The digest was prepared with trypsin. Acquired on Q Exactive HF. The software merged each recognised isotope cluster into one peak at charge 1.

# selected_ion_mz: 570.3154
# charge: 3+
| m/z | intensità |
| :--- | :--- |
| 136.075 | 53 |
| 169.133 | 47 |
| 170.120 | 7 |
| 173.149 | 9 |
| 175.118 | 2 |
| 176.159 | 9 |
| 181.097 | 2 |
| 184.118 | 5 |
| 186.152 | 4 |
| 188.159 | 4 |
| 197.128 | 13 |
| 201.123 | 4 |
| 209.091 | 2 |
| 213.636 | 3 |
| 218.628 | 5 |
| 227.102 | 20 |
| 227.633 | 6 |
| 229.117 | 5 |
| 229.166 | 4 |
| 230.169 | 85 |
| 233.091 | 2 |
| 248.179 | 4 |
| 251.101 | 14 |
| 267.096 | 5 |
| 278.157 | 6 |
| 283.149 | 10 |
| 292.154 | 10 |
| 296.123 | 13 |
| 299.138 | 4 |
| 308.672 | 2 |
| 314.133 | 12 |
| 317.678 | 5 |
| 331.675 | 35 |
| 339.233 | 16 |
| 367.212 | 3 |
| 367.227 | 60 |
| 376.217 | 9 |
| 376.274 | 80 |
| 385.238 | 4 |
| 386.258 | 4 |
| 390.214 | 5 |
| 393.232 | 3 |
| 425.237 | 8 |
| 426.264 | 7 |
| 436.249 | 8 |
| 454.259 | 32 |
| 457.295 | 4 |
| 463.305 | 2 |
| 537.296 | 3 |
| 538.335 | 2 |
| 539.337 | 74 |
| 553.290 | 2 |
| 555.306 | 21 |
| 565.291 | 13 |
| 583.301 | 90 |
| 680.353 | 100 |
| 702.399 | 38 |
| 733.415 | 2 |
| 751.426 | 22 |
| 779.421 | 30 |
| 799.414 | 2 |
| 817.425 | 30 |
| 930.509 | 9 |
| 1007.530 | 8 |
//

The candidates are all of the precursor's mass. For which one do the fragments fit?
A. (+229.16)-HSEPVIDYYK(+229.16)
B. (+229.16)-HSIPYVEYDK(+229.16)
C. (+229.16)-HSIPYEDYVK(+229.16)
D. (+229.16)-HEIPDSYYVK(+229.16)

(+229.16)-HSEPVIDYYK(+229.16), choice A.

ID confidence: confident, 99%
Fragment assignments: 136.075 imm. Y, 169.133 internal PV-CO, 184.118 b1++, 197.128 internal PV, 201.123 internal ID-CO, 209.091 internal EP-H2O, 218.628 b2-H2O++, 227.102 internal EP, 227.633 b2++, 229.117 internal ID, 230.169 whole tag, 283.149 b3-H2O++, 292.154 b3++, 296.123 internal SEP-H2O, 314.133 internal SEP, 331.675 b4-H2O++, 339.233 a1, 367.227 b1, 376.217 y7+++, 376.274 y1, 390.214 b5++, 425.237 internal PVID, 426.264 a2, 436.249 b2-H2O, 454.259 b2, 539.337 y2, 555.306 a3, 565.291 b3-H2O, 583.301 b3, 680.353 b4, 702.399 y3, 751.426 a5, 779.421 b5, 799.414 y4-H2O, 817.425 y4, 930.509 y5, 1007.530 b7